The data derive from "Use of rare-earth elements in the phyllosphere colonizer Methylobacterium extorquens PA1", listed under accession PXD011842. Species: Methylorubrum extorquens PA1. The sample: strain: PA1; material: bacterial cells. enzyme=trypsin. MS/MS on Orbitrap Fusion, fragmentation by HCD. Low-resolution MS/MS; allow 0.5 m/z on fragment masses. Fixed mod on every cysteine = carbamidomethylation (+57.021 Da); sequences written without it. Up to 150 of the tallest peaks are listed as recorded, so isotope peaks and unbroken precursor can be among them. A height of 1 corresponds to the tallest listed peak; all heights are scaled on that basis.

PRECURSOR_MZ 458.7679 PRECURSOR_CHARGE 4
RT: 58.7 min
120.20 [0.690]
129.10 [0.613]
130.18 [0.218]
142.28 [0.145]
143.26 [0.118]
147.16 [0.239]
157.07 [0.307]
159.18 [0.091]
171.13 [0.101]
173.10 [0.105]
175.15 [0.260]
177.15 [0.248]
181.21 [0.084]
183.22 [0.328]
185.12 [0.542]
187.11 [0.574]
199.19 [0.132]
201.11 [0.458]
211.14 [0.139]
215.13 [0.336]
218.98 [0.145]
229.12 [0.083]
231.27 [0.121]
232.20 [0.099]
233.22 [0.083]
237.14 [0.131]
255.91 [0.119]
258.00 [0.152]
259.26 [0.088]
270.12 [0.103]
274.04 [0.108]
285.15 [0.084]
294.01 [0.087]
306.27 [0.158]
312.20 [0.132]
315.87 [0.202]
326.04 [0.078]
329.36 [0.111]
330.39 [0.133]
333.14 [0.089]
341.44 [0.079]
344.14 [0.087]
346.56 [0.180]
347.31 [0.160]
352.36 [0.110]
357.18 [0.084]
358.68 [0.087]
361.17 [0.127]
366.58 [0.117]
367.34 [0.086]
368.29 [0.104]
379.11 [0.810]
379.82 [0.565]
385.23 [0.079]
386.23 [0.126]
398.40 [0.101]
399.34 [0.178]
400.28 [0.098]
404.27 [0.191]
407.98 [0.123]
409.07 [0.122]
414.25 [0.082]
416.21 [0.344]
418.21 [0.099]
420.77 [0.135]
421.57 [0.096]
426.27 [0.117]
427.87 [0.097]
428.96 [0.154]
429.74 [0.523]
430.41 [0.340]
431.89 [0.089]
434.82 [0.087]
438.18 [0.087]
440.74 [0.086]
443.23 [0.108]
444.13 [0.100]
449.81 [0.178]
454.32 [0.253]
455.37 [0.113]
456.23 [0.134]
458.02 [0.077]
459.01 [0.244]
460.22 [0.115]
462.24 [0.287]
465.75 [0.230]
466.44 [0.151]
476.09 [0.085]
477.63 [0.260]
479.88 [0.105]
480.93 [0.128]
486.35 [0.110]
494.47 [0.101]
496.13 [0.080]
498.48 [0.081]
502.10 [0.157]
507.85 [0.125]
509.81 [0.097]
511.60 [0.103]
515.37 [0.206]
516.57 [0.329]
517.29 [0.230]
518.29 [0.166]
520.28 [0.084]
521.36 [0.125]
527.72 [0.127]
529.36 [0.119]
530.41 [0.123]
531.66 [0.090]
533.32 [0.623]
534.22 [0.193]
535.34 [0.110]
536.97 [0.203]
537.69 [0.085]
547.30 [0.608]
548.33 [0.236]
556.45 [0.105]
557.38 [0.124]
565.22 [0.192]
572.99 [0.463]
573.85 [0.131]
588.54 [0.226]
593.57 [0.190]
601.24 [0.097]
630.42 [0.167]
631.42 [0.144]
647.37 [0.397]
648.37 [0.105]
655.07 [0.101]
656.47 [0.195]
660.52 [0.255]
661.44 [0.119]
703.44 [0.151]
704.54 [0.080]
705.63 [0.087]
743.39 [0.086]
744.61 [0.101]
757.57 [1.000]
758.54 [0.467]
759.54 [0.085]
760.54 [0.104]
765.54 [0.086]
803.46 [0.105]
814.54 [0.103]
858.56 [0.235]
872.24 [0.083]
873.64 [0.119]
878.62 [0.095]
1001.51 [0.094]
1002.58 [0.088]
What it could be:
1. GFKAENLTLTPIMLKR [99%]
Elemental formula: C83H142N22O22S; Calculated mass: 1831.0390 Da; Error: +1.9 ppm; Explained intensity: 28%; Cleavages seen: 14 of 15; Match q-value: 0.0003; Neutral mass: 1831.042 Da; Order not fixed by the main ion series: G1-F2
Fragment ions:
| m/z | ion |
|---|---|
| 120.20 | immonium F |
| 157.07 | y1-18 |
| 175.15 | y1 |
| 177.15 | a2 |
| 187.11 | b2-18 |
| 333.14 | b3 |
| 404.27 | b4 |
| 416.21 | y3 |
| 486.35 | y8^2+ |
| 533.32 | b5 |
| 534.22 | b5 isotope |
| 536.97 | y9^2+ |
| 547.30 | y4 |
| 548.33 | y4 isotope |
| 593.57 | y10^2+ |
| 647.37 | b6 |
| 648.37 | b6 isotope |
| 660.52 | y5 |
| 661.44 | y5 isotope |
| 757.57 | y6 |
| 758.54 | y6 isotope |
| 760.54 | b7 |
| 765.54 | b14^2+ |
| 814.54 | y14^2+ |
| 858.56 | y7 |